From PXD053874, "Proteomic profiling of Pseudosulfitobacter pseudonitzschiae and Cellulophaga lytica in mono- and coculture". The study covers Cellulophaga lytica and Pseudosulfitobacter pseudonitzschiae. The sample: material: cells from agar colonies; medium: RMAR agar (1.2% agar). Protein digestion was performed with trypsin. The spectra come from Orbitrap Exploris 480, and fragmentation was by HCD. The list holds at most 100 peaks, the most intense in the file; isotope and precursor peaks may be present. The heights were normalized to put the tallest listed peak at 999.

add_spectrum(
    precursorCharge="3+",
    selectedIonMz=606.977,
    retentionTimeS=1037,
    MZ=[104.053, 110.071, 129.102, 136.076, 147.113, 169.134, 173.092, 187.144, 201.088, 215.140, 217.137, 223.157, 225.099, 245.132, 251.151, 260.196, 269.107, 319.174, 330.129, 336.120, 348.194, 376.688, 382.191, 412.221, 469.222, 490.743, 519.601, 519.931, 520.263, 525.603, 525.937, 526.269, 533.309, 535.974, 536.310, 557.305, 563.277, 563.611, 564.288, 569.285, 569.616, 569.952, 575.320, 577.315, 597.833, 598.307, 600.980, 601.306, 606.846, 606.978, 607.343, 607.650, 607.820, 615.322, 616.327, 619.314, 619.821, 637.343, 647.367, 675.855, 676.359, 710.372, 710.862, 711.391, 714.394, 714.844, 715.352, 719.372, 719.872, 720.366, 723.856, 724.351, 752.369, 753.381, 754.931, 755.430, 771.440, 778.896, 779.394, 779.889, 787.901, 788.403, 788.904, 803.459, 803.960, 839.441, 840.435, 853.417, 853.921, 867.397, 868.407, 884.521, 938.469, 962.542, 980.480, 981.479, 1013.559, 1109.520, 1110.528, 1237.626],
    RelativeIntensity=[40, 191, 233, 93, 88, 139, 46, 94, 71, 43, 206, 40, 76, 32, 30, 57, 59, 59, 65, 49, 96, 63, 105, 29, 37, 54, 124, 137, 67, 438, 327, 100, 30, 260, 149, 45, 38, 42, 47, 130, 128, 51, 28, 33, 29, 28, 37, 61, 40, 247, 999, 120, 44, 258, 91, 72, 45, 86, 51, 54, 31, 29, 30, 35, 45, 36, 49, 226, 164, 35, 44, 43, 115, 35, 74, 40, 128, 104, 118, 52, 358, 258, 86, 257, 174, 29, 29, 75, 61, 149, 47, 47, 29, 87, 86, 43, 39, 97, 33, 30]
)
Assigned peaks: 147.113 is y1, 637.343 is y5, 319.174 is y5++, 752.369 is y6, 376.688 is y6++, 867.397 is y7, 980.480 is y8, 490.743 is y8++, 1109.520 is y9, 1237.626 is y10, 619.314 is y10++, 675.855 is y11++, 719.372 is y12++, 787.901 is y13++, 525.603 is y13+++, 853.417 is y14++, 569.285 is y14+++, 245.132 is b2, 382.191 is b3, 469.222 is b4, 839.441 is b7, 129.102 is y1-H2O, 710.372 is y12-H2O++, 710.862 is y12-NH3++, 778.896 is y13-H2O++, 779.394 is y13-NH3++, 217.137 is a2, 600.980 is precursor-H2O+++, 601.306 is precursor-NH3+++, 606.978 is precursor+++, 225.099 is internal-HS, 269.107 is internal-MH, 104.053 is imm M, 110.071 is imm H, 136.076 is imm Y, 525.937 is y13+++ M+1, 526.269 is y13+++ M+2, 569.616 is y14+++ M+1, 569.952 is y14+++ M+2, 619.821 is y10++ M+1, 676.359 is y11++ M+1, 719.872 is y12++ M+1, 779.889 is y13-NH3++ M+1, 788.403 is y13++ M+1, 788.904 is y13++ M+2, 853.921 is y14++ M+1, 868.407 is y7 M+1, 981.479 is y8 M+1, 1110.528 is y9 M+1
Ranked matches: {"IMHSLKELDDGRYNK": "near certain"}
Mods: none
Chemical formula: C78H127N23O25S
Calculated mass: 1817.9094 Da
Bond coverage: 11 of 14
Taxon: Cellulophaga lytica
Order not shown by the fragments: G11-N14